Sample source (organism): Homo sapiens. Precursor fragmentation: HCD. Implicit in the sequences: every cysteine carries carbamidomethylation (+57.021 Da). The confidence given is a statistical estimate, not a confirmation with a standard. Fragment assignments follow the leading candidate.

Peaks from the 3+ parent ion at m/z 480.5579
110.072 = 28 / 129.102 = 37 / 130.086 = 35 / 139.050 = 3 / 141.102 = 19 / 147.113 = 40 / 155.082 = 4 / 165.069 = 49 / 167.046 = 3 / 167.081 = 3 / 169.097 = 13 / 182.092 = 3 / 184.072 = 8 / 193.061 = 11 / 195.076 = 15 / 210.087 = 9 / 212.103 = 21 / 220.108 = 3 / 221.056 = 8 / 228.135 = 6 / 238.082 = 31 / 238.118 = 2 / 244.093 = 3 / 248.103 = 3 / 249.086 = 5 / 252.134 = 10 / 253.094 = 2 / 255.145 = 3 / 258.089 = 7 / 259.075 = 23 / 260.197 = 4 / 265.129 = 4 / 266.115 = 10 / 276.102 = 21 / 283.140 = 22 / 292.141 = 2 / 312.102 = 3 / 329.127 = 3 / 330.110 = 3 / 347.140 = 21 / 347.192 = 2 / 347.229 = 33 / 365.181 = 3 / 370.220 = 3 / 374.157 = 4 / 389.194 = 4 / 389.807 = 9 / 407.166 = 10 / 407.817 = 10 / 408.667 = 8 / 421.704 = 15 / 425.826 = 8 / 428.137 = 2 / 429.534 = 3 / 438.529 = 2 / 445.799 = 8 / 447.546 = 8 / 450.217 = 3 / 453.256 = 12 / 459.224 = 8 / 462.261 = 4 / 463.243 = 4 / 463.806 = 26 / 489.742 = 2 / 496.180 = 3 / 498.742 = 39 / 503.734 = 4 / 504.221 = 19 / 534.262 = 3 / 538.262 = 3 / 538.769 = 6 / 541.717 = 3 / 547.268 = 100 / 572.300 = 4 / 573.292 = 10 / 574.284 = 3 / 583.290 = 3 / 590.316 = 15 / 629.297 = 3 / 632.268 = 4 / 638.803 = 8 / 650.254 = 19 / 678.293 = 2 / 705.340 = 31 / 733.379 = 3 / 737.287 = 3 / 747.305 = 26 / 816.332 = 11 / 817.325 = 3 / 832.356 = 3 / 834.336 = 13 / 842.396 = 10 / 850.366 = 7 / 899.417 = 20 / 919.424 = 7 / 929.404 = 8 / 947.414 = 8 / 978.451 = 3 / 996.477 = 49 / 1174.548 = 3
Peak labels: 147.113 y(1) +K; 260.197 y(2) +L; 347.229 y(3) +S; 462.261 y(4) +D; 590.316 y(5) +Q; 705.340 y(6) +D; 842.396 y(7) +H; 421.704 y(7)^2; 899.417 y(8) +G; 450.217 y(8)^2; 996.477 y(9) +P; 498.742 y(9)^2; 547.268 y(10)^2 +P; 365.181 y(10)^3; 276.102 b(2) +M[Oxidation]Q; 347.140 b(3) +A; 129.102 y(1)-H2O; 130.086 y(1)-NH3; 572.300 y(5)-H2O; 573.292 y(5)-NH3; 489.742 y(9)-H2O^2; 538.262 y(10)-H2O^2; 212.103 b(2)-CH4SO; 258.089 b(2)-H2O; 259.075 b(2)-NH3; 283.140 b(3)-CH4SO; 329.127 b(3)-H2O; 330.110 b(3)-NH3; 248.103 a(2); 459.224 precursor-CH4SO^3; 141.102 internal AP-CO; 155.082 internal PG; 169.097 internal AP; 244.093 internal DQ; 252.134 internal PPG; 253.094 internal HD; 292.141 internal PGH; 389.194 internal PPGH; 407.166 internal PGHD; 496.180 internal HDQD; 504.221 internal PPGHD; 650.254 internal PGHDQD; 110.072 imm(H)
Candidates:
1. M[Oxidation]QAPPGHDQDSLK (prob. 99%)
Mods: oxidation on M1; Elemental formula: C59H94N18O22S; Error: +0.5 ppm; Backbone bonds with an ion: 11 of 12; Species: Homo sapiens; Measured neutral mass: 1438.652 Da